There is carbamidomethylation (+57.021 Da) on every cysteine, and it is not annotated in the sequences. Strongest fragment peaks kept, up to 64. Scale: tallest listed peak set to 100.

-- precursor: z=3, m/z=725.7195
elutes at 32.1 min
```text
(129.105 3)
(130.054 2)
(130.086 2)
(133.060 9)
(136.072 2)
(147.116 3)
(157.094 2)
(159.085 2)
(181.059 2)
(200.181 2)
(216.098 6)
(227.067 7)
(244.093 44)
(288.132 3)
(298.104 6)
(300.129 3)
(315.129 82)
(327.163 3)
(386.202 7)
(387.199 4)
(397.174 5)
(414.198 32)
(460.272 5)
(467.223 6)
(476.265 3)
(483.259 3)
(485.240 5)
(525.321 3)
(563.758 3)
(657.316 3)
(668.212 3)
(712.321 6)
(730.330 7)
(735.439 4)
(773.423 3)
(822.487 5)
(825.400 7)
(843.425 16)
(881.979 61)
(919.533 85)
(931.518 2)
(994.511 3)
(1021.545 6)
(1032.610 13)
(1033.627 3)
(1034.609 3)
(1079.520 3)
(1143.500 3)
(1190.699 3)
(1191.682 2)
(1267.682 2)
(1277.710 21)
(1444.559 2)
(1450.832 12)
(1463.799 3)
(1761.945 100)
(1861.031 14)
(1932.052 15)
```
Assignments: 130.086 y1-NH3, 147.116 y1, 216.098 a2, 227.067 b2-NH3, 244.093 b2, 298.104 b3-NH3, 315.129 b3, 386.202 a4, 397.174 b4-NH3, 414.198 b4, 460.272 y8(2+), 525.321 y4, 712.321 b7, 735.439 y6, 822.487 y7, 919.533 y8, 1021.545 y20-H2O(2+), 1032.610 y9, 1190.699 y11, 1277.710 y12, 1463.799 y14, 1761.945 y17, 1861.031 y18, 1932.052 y19
Matches:
- DQAVPSNSVSSAIPSPLQHLK, near certain, 99%
Mods: none
Elemental formula: C94H155N27O32
Error: +1.6 ppm
Share of listed intensity explained: 72%
Backbone bonds with an ion: 12 of 20
Observed mass: 2174.137 Da

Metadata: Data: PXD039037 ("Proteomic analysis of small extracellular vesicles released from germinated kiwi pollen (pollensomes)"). The sample material stems from Actinidia chinensis. Sample conditions: material: extracellular vesicles from pollen; treatment: germinated pollen; medium: germination medium (10% sucrose, boric acid, calcium nitrate). Proteins were subjected to digestion with trypsin. Spectrometer: TripleTOF 6600.